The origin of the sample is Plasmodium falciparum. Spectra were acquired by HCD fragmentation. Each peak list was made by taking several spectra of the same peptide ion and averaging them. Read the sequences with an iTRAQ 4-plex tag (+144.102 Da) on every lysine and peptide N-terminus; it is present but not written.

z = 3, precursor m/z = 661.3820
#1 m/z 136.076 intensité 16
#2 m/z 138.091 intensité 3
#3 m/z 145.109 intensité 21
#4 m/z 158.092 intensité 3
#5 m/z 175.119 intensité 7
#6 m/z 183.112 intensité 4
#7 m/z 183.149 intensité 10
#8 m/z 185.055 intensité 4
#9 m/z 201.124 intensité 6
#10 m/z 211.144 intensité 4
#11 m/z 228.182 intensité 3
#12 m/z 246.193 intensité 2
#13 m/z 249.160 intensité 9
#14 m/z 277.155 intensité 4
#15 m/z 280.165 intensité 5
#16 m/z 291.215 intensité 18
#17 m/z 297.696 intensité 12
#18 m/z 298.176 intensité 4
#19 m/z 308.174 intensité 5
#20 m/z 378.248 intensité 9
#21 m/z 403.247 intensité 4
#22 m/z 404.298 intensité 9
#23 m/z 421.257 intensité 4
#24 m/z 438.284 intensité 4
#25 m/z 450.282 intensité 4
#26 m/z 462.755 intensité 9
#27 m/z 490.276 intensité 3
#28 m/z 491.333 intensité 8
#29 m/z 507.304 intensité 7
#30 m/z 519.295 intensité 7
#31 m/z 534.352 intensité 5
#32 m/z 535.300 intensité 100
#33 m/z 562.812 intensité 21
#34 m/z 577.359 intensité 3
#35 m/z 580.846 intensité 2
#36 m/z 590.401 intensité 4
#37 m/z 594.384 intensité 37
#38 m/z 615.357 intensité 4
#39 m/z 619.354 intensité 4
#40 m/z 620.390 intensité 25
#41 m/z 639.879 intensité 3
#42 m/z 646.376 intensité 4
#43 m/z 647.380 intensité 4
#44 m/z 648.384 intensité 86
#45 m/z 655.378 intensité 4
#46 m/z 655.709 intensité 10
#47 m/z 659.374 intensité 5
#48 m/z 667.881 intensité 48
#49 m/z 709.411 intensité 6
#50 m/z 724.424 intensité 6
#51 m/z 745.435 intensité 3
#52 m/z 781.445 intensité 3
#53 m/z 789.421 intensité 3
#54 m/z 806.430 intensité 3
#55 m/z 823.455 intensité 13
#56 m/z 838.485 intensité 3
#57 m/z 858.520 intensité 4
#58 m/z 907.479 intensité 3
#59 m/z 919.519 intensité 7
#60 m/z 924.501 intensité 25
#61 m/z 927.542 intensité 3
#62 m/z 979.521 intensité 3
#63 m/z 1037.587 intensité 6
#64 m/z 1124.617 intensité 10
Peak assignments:
mz,ion
136.08,imm. Y
145.11,whole tag
158.09,y1-17
175.12,y1
183.11,int IS-18
183.15,int LP-28
201.12,int IS
211.14,int LP
280.17,int PIS-18
297.70,y3^2
298.18,int PIS
308.17,b1
403.25,b2-18
421.26,b2
462.76,y6^2
507.30,a3
519.30,y7^2
535.30,b3
562.81,y8^2
577.36,y3-17
594.38,y3
619.35,y9^2
620.39,a4
648.38,b4
655.38,precursor-18^3
655.71,precursor-17^3
659.37,y10-17^2
667.88,y10^2
709.41,y4
724.42,y11^2
745.44,b5
781.45,y12^2
806.43,y5-17
823.46,y5
858.52,b6
907.48,y6-17
924.50,y6
927.54,b7-18
1037.59,y7
1124.62,y8
Candidate sequences:
* YLNLPISITNDKFR: almost certain
PTMs: only the fixed ones
Explained intensity: 82%
Bond coverage: 12 of 13